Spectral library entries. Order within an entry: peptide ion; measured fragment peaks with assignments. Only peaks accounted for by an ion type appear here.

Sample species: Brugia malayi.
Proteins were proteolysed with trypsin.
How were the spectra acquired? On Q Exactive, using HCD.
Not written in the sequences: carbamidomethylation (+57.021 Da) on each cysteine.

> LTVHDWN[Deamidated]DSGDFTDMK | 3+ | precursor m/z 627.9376
104.05:10.0 = Imm-M
110.07:76.4 = Imm-H
120.08:100.0 = Imm-F
129.10:34.4 = y1-H2O
130.09:30.0 = y1-NH3
147.11:34.5 = y1
159.09:7.7 = Imm-W
173.13:9.1 = int(TV-CO)
187.14:19.7 = a2
201.12:9.2 = int(TV)
215.14:11.1 = b2
217.08:5.1 = int(TD)
253.09:27.0 = int(HD)
278.15:55.0 = y2
364.15:9.7 = int(DFT)
434.20:21.2 = b7^2
451.26:5.2 = b4
491.71:8.3 = b8^2
494.22:25.4 = y4
535.23:6.9 = b9^2
554.20:7.1 = int(HDWN[Deamidated])
566.29:7.3 = b5
621.93:6.1 = prec-H2O^3
641.29:30.7 = y5
756.32:11.6 = y6
813.34:23.4 = y7
900.37:11.5 = y8
982.41:8.0 = b8
Confidence in the match: 0.95

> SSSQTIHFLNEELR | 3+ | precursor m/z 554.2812
101.07:15.8 = Imm-Q
102.06:42.8 = Imm-E
110.07:100.0 = Imm-H
120.08:45.5 = Imm-F
147.08:48.6 = a2
157.06:14.9 = b2-H2O
158.09:10.8 = y1-NH3
175.07:28.8 = b2
175.12:32.6 = y1
187.14:24.5 = int(TI-CO)
215.14:12.1 = int(TI)
216.10:29.5 = int(SQ)
228.13:5.7 = int(LN)
244.09:13.3 = b3-H2O
251.15:8.8 = int(IH)
257.14:15.1 = int(HF-CO)
271.18:7.2 = y2-NH3
285.13:15.3 = int(HF)
288.20:30.9 = y2
299.13:15.2 = int(SQT-H2O)
317.15:10.3 = int(SQT)
352.20:7.4 = int(TIH)
417.24:7.9 = y3
529.27:23.2 = y8^2
546.29:8.6 = y4
636.34:14.2 = y10^2
660.33:26.4 = y5
691.36:6.1 = y11-H2O^2
691.86:9.7 = y11-NH3^2
743.88:44.2 = y12^2
773.41:25.3 = y6
787.40:8.3 = y13^2
920.48:39.4 = y7
1057.54:27.1 = y8
Confidence in the match: 0.99